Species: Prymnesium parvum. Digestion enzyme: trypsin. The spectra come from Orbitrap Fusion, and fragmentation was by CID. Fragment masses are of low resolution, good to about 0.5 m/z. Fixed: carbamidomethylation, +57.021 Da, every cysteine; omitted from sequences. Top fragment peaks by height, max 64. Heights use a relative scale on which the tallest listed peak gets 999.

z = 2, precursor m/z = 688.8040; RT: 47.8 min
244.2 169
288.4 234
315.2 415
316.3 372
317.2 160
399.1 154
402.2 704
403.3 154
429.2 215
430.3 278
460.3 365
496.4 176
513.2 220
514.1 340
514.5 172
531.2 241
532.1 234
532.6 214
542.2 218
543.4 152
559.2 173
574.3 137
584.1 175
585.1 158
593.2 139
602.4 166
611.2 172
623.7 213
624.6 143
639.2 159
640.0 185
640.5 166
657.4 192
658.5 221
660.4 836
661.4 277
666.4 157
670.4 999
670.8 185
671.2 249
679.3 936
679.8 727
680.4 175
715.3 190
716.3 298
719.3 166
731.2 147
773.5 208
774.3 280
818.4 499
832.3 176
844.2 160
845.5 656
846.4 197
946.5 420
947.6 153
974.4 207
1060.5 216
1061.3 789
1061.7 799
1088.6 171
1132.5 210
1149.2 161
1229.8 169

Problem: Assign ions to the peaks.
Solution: 660.4 (y6), 1061.7 (y11), 679.8 (precursor-H2O^2), 402.2 (a4), 818.4 (y8), 430.3 (b4), 661.4 (y6+i), 531.2 (a5 or y11^2), 288.4 (a2), 1060.5 (b10), 832.3 (b8), 559.2 (b5)

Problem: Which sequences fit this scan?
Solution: WEGGESADEVAAR, probability 99%

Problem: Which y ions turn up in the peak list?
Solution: y6, y8 and y11.

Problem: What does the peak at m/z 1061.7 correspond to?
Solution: The m/z 1061.7 peak is y11, meaning the last 11 residues (GGESADEVAAR), charge 1+.